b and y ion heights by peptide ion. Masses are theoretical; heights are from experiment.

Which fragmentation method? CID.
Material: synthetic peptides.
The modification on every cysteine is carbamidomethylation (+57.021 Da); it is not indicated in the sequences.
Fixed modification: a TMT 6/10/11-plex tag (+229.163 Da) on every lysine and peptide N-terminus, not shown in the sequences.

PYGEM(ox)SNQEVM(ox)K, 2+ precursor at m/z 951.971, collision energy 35
(376.28 500) y1
(490.29 500) b2
(523.31 250) y2
(622.38 250) y3
(676.35 999) b4
(823.39 250) b5
(879.48 749) y5
(1080.56 250) y7
(1281.56 500) b9
(1380.63 250) b10

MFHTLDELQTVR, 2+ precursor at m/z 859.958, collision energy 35
(361.21 260) b1
(375.24 30) y3
(487.75 100) b6++
(503.29 30) y4
(508.28 290) b2
(552.27 160) b7++
(606.32 20) y10++
(608.82 90) b8++
(616.38 340) y5
(645.34 200) b3
(672.84 90) b9++
(679.86 20) y11++
(723.37 30) b10++
(745.42 999) y6
(746.39 380) b4
(772.90 40) b11++
(973.53 220) y8
(974.50 869) b6
(1074.58 410) y9
(1103.54 200) b7
(1211.64 390) y10
(1216.62 90) b8
(1344.68 70) b9
(1358.71 280) y11
(1445.73 20) b10
(1544.80 50) b11

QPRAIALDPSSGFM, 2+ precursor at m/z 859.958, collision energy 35
(358.23 70) b1
(441.18 20) y4
(490.32 30) b7++
(528.21 10) y5
(547.83 749) b8++
(596.36 10) b9++
(611.38 10) b3
(625.27 480) y6
(639.87 20) b10++
(682.42 10) b4
(683.39 50) b11++
(711.90 90) b12++
(740.29 30) y7
(785.43 260) b13++
(795.50 60) b5
(866.54 30) b6
(979.62 90) b7
(1094.65 999) b8
(1278.74 10) b10
(1361.69 60) y13
(1422.79 10) b12

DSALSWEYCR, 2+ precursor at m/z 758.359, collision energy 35
(335.15 30) y2
(345.20 380) b1
(407.17 40) y5++
(432.23 250) b2
(450.69 10) y6++
(498.21 769) y3
(503.27 430) b3
(542.75 10) y8++
(586.26 30) y9++
(616.35 539) b4
(627.26 370) y4
(703.38 579) b5
(813.33 210) y5
(889.46 310) b6
(900.37 519) y6
(1013.45 320) y7
(1018.50 999) b7
(1084.49 180) y8
(1171.52 639) y9
(1181.57 270) b8
(1341.60 130) b9

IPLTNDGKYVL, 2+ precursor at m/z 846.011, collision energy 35
(343.25 260) b1
(553.39 20) b3
(649.40 70) b8++
(654.44 20) b4
(674.89 110) y10++
(730.93 170) b9++
(768.48 20) b5
(780.46 270) b10++
(808.51 360) y5
(883.51 250) b6
(923.54 30) y6
(1037.58 50) y7
(1138.63 60) y8
(1251.71 20) y9
(1348.77 999) y10

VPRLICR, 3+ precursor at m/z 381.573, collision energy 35
(175.12 240) y1
(224.62 30) y3++
(281.16 40) y4++
(291.70 999) b3++
(329.24 779) b1
(335.15 579) y2
(348.24 190) b4++
(359.21 20) y5++
(404.78 639) b5++
(407.74 470) y6++
(426.29 60) b2
(448.23 659) y3
(484.80 749) b6++
(561.32 579) y4

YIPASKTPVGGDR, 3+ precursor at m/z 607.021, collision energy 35
(175.12 60) y1
(393.23 310) b1
(404.19 30) y4
(503.26 10) y5
(506.32 360) b2
(529.81 40) y8++
(559.85 180) b6++
(573.33 70) y9++
(600.31 90) y6
(610.38 40) b7++
(657.37 869) y11++
(658.90 20) b8++
(674.41 40) b4
(701.36 50) y7
(708.44 190) b9++
(713.91 280) y12++
(736.95 70) b10++
(761.44 10) b5
(765.46 40) b11++
(822.97 999) b12++
(1313.74 30) y11

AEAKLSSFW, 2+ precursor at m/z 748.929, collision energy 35
(301.21 130) b1
(352.17 50) y2
(430.25 699) b2
(439.20 10) y3
(486.32 410) b5++
(501.29 90) b3
(529.83 769) b6++
(573.35 999) b7++
(639.31 40) y5
(646.88 929) b8++
(858.54 100) b4
(971.63 90) b5
(996.57 120) y6
(1058.66 60) b6
(1067.61 310) y7
(1145.69 50) b7
(1196.65 200) y8
(1292.76 10) b8

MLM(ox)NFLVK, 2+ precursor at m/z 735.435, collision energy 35
(361.21 470) b1
(376.28 999) y1
(474.29 470) b2
(475.34 579) y2
(555.33 10) y7++
(588.43 450) y3
(621.33 180) b3
(849.54 450) y5
(882.44 210) b5
(995.53 320) b6
(996.57 380) y6
(1094.59 539) b7
(1109.66 260) y7

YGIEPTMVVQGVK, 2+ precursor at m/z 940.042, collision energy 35
(376.28 210) y1
(393.23 120) b1
(450.26 220) b2
(475.34 40) y2
(532.37 220) y3
(563.34 320) b3
(660.42 170) y4
(692.38 889) b4
(759.49 240) y5
(789.43 30) b5
(858.56 130) y6
(890.48 70) b6
(989.60 70) y7
(1021.52 140) b7
(1090.65 40) y8
(1120.59 190) b8
(1187.70 999) y9
(1219.66 170) b9
(1316.74 280) y10
(1347.72 160) b10
(1404.74 60) b11
(1429.83 50) y11
(1486.85 190) y12
(1503.81 160) b12

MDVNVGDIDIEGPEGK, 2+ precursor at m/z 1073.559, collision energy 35
(361.21 40) b1
(376.28 40) y1
(433.30 230) y2
(476.24 410) b2
(562.34 20) y3
(575.31 140) b3
(659.39 170) y4
(689.35 390) b4
(716.41 779) y5
(788.42 290) b5
(845.44 310) b6
(958.54 759) y7
(960.47 999) b7
(1073.55 30) b8
(1186.65 579) y9
(1188.58 749) b9
(1301.68 220) y10
(1358.70 370) y11
(1430.70 370) b11
(1457.77 90) y12
(1487.72 70) b12
(1571.81 110) y13
(1670.88 150) y14
(1713.82 80) b14
(1770.84 20) b15
(1785.91 40) y15

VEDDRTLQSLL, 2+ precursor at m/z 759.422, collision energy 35
(329.24 10) b1
(458.28 80) b2
(529.79 999) b7++
(530.79 10) y9++
(573.36 120) y5
(593.82 40) b8++
(637.33 100) b9++
(688.34 40) b4
(693.87 160) b10++
(830.51 50) y7
(945.48 120) b6
(1060.56 20) y9
(1189.61 10) y10

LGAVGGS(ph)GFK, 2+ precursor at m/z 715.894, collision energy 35
(343.25 230) b1
(376.28 959) y1
(400.28 240) b2
(402.70 40) y5++
(431.21 30) y6++
(471.31 150) b3
(480.74 30) y7++
(516.26 50) y8++
(523.34 60) y2
(544.77 120) y9++
(570.38 280) b4
(580.37 500) y3
(627.40 170) b5
(684.42 999) b6
(747.36 70) y4
(804.39 130) y5
(851.42 40) b7
(861.41 120) y6
(908.44 30) b8
(960.48 90) y7
(1031.51 20) y8
(1055.51 370) b9
(1088.53 100) y9

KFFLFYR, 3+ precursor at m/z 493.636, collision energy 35
(175.12 123) y1
(294.22 219) b1++
(338.18 27) y2
(367.75 233) b2++
(441.29 397) b3++
(485.25 96) y3
(497.83 452) b4++
(571.36 999) b5++
(587.43 14) b1
(598.33 150) y4
(652.89 465) b6++
(745.40 96) y5
(892.47 110) y6